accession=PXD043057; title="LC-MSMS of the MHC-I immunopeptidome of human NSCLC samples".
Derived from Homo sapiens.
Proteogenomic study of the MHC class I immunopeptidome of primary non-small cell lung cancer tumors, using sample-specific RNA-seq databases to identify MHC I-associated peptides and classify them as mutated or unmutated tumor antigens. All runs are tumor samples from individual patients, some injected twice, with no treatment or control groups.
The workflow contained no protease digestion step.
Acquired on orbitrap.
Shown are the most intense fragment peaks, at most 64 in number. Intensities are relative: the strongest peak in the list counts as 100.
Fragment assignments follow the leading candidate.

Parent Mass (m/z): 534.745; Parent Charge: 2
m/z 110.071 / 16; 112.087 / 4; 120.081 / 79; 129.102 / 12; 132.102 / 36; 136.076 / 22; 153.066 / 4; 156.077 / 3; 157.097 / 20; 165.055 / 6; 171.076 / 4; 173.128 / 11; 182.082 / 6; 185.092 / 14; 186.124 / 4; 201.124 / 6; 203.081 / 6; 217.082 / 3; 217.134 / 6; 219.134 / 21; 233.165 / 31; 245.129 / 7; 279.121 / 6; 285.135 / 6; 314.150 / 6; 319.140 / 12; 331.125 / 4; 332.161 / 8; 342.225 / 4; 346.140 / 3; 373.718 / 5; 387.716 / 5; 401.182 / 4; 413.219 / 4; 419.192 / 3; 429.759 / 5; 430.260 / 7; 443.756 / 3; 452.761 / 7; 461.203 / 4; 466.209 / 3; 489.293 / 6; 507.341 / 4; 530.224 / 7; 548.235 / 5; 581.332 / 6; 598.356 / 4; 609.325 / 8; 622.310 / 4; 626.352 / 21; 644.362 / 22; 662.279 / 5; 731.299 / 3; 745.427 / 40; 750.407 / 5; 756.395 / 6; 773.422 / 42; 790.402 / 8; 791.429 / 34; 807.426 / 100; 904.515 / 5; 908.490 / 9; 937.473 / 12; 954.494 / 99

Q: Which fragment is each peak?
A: y1+ at 132.102; y2+ at 219.134; b2+ at 185.092; b3+ at 332.161; b4+ at 419.192; b5+ at 548.235; b6+ at 662.279; y2-H2O+ at 201.124; b3-H2O+ at 314.150; b4-H2O+ at 401.182; b5-H2O+ at 530.224; b7-H2O+ at 731.299; a2+ at 157.097; int SEN at 331.125; int PFSE at 461.203; Imm-F at 120.081

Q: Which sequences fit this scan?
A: SPFSENSTSL - 0.99